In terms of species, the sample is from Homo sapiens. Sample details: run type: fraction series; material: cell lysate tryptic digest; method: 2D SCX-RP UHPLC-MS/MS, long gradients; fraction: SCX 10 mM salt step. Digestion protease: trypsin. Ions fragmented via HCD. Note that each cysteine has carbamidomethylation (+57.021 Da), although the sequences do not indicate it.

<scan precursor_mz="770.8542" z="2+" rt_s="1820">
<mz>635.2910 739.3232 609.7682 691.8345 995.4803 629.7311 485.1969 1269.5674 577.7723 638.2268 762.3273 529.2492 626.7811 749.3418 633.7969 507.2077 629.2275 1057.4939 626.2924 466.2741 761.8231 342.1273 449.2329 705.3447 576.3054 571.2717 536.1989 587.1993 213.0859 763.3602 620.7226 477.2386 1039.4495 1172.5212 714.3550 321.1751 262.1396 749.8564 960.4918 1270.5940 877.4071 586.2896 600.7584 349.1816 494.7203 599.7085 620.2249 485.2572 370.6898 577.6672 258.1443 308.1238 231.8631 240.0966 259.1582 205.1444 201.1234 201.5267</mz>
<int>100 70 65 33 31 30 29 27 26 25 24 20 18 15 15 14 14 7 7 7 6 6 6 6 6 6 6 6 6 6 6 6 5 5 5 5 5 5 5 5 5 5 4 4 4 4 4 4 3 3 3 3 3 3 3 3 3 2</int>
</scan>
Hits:
- (+43.01)-DLPDSQQQHQSSK, probability 0.99
Modifications: carbamylation on the N-terminus
Formula: C61H97N21O26
Theoretical neutral mass: 1539.6914 Da
Error: +1.6 ppm
Matched intensity: 35%
Backbone bonds with an ion: 8 of 12
Source protein: Bromodomain-containing protein 2 (BRD2, P25440)
Species: Homo sapiens
Measured neutral mass: 1539.694 Da
Residues whose order the peaks leave open: S5-Q7, S11-K13
Annotated peaks:
321.1751: y3
449.2329: y4
529.2492: y9^2
586.2896: y5
626.2924: y11-H2O^2
626.7811: y11-NH3^2
635.2910: y11^2
691.8345: y12^2
714.3550: y6
762.3273: prec-NH3^2
1057.4939: y9
1172.5212: y10
1269.5674: y11